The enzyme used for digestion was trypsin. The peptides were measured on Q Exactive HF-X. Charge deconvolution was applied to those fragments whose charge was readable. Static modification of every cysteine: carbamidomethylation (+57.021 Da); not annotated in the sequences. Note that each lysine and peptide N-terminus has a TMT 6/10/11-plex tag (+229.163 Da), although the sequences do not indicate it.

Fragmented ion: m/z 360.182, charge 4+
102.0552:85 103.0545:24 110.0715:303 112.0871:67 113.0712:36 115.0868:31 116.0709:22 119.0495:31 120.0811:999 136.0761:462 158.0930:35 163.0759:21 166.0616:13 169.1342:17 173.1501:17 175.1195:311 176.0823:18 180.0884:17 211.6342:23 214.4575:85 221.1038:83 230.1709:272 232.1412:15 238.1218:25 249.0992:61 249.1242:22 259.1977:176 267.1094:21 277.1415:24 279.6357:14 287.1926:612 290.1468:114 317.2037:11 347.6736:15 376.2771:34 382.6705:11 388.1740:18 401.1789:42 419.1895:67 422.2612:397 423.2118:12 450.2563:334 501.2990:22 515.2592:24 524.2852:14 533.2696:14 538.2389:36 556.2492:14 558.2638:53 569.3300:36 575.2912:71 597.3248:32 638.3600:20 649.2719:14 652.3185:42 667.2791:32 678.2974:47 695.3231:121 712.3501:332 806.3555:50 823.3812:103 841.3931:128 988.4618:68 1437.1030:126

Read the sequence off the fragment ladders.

A precursor at m/z 360.182 with charge 4+ means a neutral mass of 1436.699 Da.

The y ladder begins at 19.018 (water plus a proton) and is read from the C-terminus:
y1 175.1195: +156.1017 = R
y2 290.1468: +115.0273 = D
y3 419.1895: +129.0427 = E
y4 575.2912: +156.1017 = R
y5 712.3501: +137.0589 = H
y6 841.3931: +129.0430 = E
y7 988.4618: +147.0687 = F
End of the y ladder to MH+: 449.24 = a gap (could be G + Y, after taking off the terminal +229.16, in either order)

b ladder from the N-terminus, baseline proton = 1.007:
b1 287.1926: +286.1853 = G with the terminal +229.16
b2 450.2563: +163.0637 = Y
b3 597.3248: +147.0685 = F

The matching peptide is GYFEHREDR; 1436.700 Da is its calculated mass.

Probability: 99%
What each peak is: 175.1195 y1, 290.1468 y2, 419.1895 y3, 575.2912 y4, 712.3501 y5, 238.1218 y5^3, 841.3931 y6, 988.4618 y7, 287.1926 b1, 450.2563 b2, 597.3248 b3, 158.0930 y1-NH3, 401.1789 y3-H2O, 558.2638 y4-NH3, 279.6357 y4-NH3^2, 695.3231 y5-NH3, 347.6736 y5-H2O^2, 823.3812 y6-H2O, 423.2118 b5-H2O^2, 259.1977 a1, 422.2612 a2, 569.3300 a3, 249.0992 int EH-H2O, 267.1094 int EH, 538.2389 int HRED, 102.0552 immonium E, 110.0715 immonium H, 112.0871 immonium R-NH3, 120.0811 immonium F, 136.0761 immonium Y, 230.1709 whole tag